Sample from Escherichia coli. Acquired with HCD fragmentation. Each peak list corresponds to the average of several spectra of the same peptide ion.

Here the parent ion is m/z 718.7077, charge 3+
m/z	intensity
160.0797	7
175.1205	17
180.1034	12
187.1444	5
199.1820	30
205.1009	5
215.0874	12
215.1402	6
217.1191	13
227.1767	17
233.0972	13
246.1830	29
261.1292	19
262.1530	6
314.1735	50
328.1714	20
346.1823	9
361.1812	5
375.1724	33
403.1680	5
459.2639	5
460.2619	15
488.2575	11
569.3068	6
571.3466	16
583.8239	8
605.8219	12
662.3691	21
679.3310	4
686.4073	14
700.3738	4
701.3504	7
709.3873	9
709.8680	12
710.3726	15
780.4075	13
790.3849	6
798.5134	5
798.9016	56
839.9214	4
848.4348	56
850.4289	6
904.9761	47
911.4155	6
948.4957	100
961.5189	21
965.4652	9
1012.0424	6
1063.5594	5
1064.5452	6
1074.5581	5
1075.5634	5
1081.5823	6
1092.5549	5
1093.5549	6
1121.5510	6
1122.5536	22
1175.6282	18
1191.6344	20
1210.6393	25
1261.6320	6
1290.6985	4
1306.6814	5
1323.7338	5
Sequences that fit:
#1 MTILVGNSGDRSNEHIAALR - 90%
Formula: C89H152N30O30S; Calculated mass: 2153.1011 Da; Intensity explained: 30%; Protein's organism: Escherichia coli; Residues the ladder does not order: G6-D10, R11-L19
Assigned peaks:
175.1205  y1 +R
583.8239  y10++
798.9016  y15++
848.4348  y16++ +V
904.9761  y17++ +L
961.5189  y18++ +I
1012.0424  y19++ +T
233.0972  b2 +MT
346.1823  b3 +I
459.2639  b4 +L
790.3849  y15-NH3++
839.9214  y16-NH3++
215.0874  b2-H2O
328.1714  b3-H2O
205.1009  a2